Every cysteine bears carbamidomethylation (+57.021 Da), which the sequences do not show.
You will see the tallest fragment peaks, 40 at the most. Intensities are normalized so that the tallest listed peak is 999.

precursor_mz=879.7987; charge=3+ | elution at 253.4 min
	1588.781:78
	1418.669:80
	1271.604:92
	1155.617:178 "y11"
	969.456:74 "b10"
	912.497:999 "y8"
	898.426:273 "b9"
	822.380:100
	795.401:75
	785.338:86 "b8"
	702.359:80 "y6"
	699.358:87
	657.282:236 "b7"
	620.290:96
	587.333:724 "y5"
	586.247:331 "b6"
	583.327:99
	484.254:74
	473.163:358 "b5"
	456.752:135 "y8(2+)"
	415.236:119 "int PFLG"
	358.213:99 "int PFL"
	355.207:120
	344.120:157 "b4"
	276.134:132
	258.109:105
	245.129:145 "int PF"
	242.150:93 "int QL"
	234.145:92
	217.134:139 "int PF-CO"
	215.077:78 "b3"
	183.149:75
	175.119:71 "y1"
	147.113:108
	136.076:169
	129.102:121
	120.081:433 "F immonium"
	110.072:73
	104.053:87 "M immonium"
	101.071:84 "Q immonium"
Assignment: [+43.0058]-GGGEELAQLAGVPFLGSVPLDPALMR
Match probability: 0.99
Could also be: none
Intensity explained: 74%; Backbone bonds with an ion: 13 of 25; Protein's organism: Homo sapiens; Order taken from the database: G1-G3, G11-L15, G16-V18, P19-L20, P22-M25

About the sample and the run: Sampled organism(s): Homo sapiens. Conditions of this sample: material: cell line; strain: KURAMOCHI. Digestion of the proteins employed trypsin. The method of fragmentation was HCD.